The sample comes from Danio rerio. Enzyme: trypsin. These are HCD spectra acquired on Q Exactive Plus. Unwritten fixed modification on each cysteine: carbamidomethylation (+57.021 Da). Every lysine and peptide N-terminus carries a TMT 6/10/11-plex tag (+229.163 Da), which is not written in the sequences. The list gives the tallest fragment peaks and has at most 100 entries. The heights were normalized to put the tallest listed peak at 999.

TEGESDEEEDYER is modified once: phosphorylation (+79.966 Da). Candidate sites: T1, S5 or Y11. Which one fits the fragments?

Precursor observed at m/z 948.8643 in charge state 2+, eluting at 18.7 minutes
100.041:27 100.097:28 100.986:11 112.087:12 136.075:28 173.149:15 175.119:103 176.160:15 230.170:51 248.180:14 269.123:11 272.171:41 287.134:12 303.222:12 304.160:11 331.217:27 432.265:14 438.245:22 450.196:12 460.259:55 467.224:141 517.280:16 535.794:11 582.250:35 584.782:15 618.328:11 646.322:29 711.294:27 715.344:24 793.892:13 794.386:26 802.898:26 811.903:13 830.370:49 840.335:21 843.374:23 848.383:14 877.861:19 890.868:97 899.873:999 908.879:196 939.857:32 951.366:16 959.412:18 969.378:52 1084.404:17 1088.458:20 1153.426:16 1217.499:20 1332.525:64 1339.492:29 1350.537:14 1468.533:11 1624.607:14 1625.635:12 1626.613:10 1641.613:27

Putting the modification on S5 matches b1 at 331.217, b2 at 460.259 and b4 at 646.322; putting it on T1 does not. Looking at y3 at 467.224, y4 at 582.250 and y7 at 969.378, the match is with S5, not with Y11. The modification is assigned to S5: TEGES[+79.9663]DEEEDYER.

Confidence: firm
Annotation:
112.087 imm R-NH3
136.075 imm Y
175.119 y1
230.170 intact tag
287.134 y2-NH3
303.222 a1
304.160 y2
331.217 b1
432.265 a2
450.196 y3-NH3
460.259 b2
467.224 y3
517.280 b3
582.250 y4
618.328 a4
646.322 b4
711.294 y5
715.344 b5-H3PO4
830.370 b6-H3PO4
840.335 y6
899.873 precursor-H3PO4++
939.857 precursor-H2O++
951.366 y7-H2O
959.412 b7-H3PO4
969.378 y7
1084.404 y8
1088.458 b8-H3PO4
1153.426 y9-H3PO4
1217.499 b9-H3PO4
1332.525 b10-H3PO4
1339.492 y11-H3PO4
1468.533 y12-H3PO4